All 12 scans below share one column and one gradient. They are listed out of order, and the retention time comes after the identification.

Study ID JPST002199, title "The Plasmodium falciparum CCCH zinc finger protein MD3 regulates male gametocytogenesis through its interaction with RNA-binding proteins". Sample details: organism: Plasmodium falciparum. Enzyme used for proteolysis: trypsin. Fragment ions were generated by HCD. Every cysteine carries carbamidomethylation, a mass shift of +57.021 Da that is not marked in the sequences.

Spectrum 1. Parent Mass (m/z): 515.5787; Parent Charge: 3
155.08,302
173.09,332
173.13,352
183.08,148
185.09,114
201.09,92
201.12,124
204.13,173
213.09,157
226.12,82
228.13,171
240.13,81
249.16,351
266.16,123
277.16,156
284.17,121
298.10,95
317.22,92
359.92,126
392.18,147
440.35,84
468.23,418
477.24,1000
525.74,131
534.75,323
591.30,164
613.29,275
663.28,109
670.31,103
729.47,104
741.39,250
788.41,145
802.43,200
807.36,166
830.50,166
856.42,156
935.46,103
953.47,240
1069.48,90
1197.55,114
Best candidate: EAYIDPDKAEEHK
Match probability: 99%
Peak annotations:
173.09 a2
183.08 b2-H2O
185.09 internal DP-CO
201.09 b2
213.09 internal DP
249.16 internal YI-CO
266.16 y2-H2O
277.16 internal YI
284.17 y2
392.18 internal YID
468.23 y8-H2O++
477.24 b4
525.74 y9-H2O++
534.75 y9++
591.30 y10++
613.29 y5
670.31 internal PDKAEE
741.39 y6
856.42 y7
935.46 y8-H2O
953.47 y8
Eluted at 17.8 min

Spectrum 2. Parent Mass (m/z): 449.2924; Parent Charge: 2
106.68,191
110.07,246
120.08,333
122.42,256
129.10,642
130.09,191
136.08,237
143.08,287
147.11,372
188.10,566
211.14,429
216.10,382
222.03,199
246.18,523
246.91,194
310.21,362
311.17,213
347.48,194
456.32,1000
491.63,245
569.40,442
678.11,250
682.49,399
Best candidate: NTLLPLVK
Match probability: 99%
Peak annotations:
129.10 y1-H2O
130.09 y1-NH3
147.11 y1
188.10 a2
211.14 internal LP
216.10 b2
246.18 y2
310.21 internal PLV
311.17 b3-H2O
456.32 y4
569.40 y5
682.49 y6
Eluted at 35.4 min

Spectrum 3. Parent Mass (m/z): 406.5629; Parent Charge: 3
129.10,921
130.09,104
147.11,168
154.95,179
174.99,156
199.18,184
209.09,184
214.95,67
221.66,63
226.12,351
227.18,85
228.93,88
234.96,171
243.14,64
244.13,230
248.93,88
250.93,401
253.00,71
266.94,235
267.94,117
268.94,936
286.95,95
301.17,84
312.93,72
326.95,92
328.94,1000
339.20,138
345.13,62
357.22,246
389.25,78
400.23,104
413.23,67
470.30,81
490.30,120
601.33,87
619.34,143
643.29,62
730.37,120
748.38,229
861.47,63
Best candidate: DKIIEETNKK
Match probability: 99%
Peak annotations:
129.10 y1-H2O
130.09 y1-NH3
147.11 y1
226.12 b2-H2O
244.13 b2
301.17 y5-H2O++
339.20 b3-H2O
357.22 b3
389.25 y3
470.30 b4
490.30 y4
601.33 y5-H2O
619.34 y5
730.37 y6-H2O
748.38 y6
861.47 y7
Eluted at 13.6 min

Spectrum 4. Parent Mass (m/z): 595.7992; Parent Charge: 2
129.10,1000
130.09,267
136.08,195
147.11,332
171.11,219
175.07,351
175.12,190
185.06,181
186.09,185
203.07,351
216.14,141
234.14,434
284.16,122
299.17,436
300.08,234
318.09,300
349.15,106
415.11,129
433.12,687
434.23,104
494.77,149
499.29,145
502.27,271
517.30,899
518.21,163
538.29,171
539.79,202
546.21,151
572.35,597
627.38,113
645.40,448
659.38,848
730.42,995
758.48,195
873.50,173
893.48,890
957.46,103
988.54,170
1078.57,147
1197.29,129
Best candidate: DSDDIKPSVSK
Match probability: 99%
Peak annotations:
129.10 y1-H2O
130.09 y1-NH3
147.11 y1
175.07 a2
185.06 b2-H2O
203.07 b2
216.14 y2-H2O
234.14 y2
284.16 internal PSV
300.08 b3-H2O
318.09 b3
415.11 b4-H2O
433.12 b4
494.77 y9++
499.29 y5-H2O
517.30 y5
518.21 a5
538.29 y10++
546.21 b5
627.38 y6-H2O
645.40 y6
758.48 y7
873.50 y8
957.46 b9
988.54 y9
Probably co-isolated: LGQYASPTAKR, 2+, precursor 596.33. Ions: b2 171.11, y1 175.12, b3 299.17, y5 572.35, y6 659.38, y7 730.42, y8 893.48
Eluted at 16.0 min

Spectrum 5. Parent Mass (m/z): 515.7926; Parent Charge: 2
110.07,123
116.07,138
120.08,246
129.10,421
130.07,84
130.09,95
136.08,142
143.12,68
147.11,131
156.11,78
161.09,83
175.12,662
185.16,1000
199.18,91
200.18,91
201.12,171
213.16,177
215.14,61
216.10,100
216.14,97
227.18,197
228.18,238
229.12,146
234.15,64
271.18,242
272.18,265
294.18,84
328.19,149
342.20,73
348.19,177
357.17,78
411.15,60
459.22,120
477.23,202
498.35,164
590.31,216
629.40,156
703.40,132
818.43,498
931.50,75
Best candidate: VIDIIENSK
Match probability: 99%
Peak annotations:
129.10 y1-H2O
130.09 y1-NH3
147.11 y1
185.16 a2
199.18 internal II-CO
201.12 internal ID-CO
213.16 b2
216.14 y2-H2O
227.18 internal II
229.12 internal ID
234.15 y2
328.19 b3
342.20 internal IDI
348.19 y3
357.17 internal IEN
459.22 y4-H2O
477.23 y4
590.31 y5
703.40 y6
818.43 y7
931.50 y8
Eluted at 27.2 min

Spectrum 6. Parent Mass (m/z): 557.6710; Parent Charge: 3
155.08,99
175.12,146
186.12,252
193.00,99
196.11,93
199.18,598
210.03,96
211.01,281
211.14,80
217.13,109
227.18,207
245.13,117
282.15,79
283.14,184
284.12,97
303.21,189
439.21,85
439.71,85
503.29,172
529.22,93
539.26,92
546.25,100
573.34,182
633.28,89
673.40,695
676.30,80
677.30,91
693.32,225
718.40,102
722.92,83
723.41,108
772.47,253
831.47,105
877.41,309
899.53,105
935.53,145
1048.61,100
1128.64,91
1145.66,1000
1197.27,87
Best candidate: IINGKPLYVGLAEKR
Match probability: 99%
Peak annotations:
175.12 y1
186.12 internal GK
199.18 a2
211.14 internal PL
227.18 b2
303.21 y2
503.29 y4
573.34 y10++
673.40 y6
722.92 y13++
772.47 y7
899.53 b8
935.53 y8
1048.61 y9
1128.64 y10-NH3
1145.66 y10
Eluted at 26.9 min

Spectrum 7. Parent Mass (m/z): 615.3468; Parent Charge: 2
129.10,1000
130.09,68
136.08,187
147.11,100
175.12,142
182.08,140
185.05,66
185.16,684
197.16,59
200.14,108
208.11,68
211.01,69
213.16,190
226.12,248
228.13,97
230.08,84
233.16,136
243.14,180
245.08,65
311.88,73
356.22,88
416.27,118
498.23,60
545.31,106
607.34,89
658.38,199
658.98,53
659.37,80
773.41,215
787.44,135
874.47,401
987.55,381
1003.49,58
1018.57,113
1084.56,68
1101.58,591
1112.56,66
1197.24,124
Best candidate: KNLTDIEIQR
Match probability: 99%
Peak annotations:
175.12 y1
226.12 b2-NH3
243.14 b2
356.22 internal IEI
416.27 y3
545.31 y4
658.38 y5
773.41 y6
874.47 y7
987.55 y8
1084.56 y9-NH3
1101.58 y9
Eluted at 24.0 min

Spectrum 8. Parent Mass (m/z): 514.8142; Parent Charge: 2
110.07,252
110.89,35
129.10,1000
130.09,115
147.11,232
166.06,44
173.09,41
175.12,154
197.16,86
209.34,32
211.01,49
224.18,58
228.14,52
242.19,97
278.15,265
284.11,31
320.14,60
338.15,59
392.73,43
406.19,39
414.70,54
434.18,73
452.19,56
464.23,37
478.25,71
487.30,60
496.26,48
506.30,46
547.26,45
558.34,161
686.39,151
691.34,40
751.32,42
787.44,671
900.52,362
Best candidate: KLTQAQLAR
Match probability: 99%
Peak annotations:
175.12 y1
224.18 b2-H2O
242.19 b2
487.30 y4
506.30 prec-NH3++
558.34 y5
686.39 y6
787.44 y7
900.52 y8
Eluted at 16.4 min

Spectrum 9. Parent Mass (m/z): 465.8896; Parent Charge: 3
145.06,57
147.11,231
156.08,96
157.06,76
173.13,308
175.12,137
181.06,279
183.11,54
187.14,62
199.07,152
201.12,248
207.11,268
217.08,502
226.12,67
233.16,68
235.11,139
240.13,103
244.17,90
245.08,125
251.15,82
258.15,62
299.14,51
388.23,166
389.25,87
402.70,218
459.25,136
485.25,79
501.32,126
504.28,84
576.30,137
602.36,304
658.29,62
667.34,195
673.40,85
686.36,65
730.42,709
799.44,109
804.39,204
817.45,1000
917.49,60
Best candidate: DESFIHYDNKK
Match probability: 99%
Peak annotations:
147.11 y1
217.08 a2
245.08 b2
389.25 y3
402.70 y6++
459.25 y7++
485.25 internal SFIH
504.28 y4
576.30 y9++
667.34 y5
804.39 y6
917.49 y7
Eluted at 20.6 min

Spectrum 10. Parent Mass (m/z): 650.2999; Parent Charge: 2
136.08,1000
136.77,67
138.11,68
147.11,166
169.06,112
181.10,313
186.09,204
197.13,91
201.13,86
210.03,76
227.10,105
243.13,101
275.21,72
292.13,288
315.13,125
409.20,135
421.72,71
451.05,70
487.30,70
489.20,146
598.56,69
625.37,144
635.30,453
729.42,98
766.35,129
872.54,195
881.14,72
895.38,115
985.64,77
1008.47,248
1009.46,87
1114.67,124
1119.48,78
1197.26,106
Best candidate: YQIEMPEFDK
Match probability: 99%
Peak annotations:
136.08 imm. Y
147.11 y1
227.10 internal PE
243.13 internal IE
292.13 b2
409.20 y3
489.20 internal PEFD
635.30 y5
766.35 y6
895.38 y7
1008.47 y8
Eluted at 34.1 min

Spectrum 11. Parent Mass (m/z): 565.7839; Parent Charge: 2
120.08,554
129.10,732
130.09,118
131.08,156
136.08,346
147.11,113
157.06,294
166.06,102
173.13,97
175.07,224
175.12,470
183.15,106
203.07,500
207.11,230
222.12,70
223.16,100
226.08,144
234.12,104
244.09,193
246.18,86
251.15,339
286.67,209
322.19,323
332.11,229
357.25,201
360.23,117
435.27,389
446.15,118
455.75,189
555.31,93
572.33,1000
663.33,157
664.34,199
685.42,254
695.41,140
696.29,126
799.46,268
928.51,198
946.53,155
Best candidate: SDENIHIFR
Match probability: 99%
Peak annotations:
120.08 imm. F
175.07 a2
175.12 y1
203.07 b2
223.16 internal IH-CO
226.08 internal EN-H2O
244.09 internal EN
251.15 internal IH
286.67 y4++
322.19 y2
332.11 b3
435.27 y3
446.15 b4
455.75 y7-H2O++
555.31 y4-NH3
572.33 y4
685.42 y5
696.29 b6
799.46 y6
928.51 y7
Eluted at 25.1 min

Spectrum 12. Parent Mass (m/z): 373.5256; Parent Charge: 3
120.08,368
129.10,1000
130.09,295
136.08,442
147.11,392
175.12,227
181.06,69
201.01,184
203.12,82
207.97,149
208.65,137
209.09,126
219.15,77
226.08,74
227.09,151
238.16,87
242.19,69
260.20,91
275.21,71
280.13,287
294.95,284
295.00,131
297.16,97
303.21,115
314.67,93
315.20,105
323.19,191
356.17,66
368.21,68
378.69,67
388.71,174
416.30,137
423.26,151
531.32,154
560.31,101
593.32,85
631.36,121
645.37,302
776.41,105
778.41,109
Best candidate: ENVMNDIKR
Match probability: 99%
Peak annotations:
175.12 y1
208.65 y3++
226.08 b2-H2O
303.21 y2
314.67 y5-NH3++
323.19 y5++
388.71 y6++
416.30 y3
531.32 y4
645.37 y5
776.41 y6
Eluted at 20.1 min